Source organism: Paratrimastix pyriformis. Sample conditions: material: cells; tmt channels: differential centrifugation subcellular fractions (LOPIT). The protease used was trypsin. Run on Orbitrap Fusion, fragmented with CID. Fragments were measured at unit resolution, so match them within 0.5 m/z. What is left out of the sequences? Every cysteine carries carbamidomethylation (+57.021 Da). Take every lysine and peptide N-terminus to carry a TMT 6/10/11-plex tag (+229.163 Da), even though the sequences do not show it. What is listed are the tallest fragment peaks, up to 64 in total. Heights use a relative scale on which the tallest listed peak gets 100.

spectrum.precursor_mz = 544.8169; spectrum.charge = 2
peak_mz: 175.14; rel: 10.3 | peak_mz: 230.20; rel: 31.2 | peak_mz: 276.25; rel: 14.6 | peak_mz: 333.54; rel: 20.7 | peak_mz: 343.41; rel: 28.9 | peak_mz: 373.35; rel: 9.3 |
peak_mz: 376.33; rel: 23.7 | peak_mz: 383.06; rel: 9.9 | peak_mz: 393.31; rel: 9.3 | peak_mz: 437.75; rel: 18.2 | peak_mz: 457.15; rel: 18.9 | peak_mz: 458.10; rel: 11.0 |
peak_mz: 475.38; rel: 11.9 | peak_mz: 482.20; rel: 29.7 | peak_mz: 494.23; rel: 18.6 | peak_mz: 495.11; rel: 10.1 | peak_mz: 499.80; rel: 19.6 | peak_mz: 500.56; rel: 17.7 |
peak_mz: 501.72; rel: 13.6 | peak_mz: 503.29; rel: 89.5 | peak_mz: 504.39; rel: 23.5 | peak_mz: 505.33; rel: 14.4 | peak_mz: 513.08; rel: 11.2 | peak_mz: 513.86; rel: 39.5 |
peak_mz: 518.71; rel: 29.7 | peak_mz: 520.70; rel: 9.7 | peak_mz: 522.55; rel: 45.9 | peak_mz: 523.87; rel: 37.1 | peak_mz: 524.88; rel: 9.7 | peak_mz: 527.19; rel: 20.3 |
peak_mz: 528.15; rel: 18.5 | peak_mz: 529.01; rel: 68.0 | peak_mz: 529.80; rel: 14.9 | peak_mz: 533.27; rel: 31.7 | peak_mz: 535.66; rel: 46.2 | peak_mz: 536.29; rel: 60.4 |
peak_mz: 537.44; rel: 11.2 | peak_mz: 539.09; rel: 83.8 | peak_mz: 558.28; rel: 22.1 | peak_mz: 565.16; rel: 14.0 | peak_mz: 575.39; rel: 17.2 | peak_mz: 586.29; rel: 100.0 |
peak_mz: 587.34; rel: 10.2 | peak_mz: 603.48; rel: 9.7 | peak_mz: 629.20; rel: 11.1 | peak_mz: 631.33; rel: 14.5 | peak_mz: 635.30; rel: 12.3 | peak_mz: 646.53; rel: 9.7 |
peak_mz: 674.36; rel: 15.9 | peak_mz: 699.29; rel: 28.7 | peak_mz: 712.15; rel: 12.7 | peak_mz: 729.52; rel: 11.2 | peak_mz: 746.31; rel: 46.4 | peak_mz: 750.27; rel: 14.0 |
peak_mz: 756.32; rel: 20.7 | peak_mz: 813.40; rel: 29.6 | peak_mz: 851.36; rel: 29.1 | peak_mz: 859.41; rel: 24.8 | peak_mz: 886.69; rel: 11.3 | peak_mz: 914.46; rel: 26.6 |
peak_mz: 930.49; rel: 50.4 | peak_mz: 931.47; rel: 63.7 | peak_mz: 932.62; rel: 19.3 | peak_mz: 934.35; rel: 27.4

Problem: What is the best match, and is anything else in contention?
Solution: LNELGGTR
How sure: 0.99

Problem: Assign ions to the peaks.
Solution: {"y1": 175.14, "y2": 276.25, "b2": 457.15, "y5": 503.29, "y5 isotope": 504.39, "parent-H2O^2": 535.66, "a3": 558.28, "b3": 586.29, "b3 isotope": 587.34, "b4": 699.29, "y7": 746.31, "b5": 756.32, "b6": 813.40, "b7": 914.46}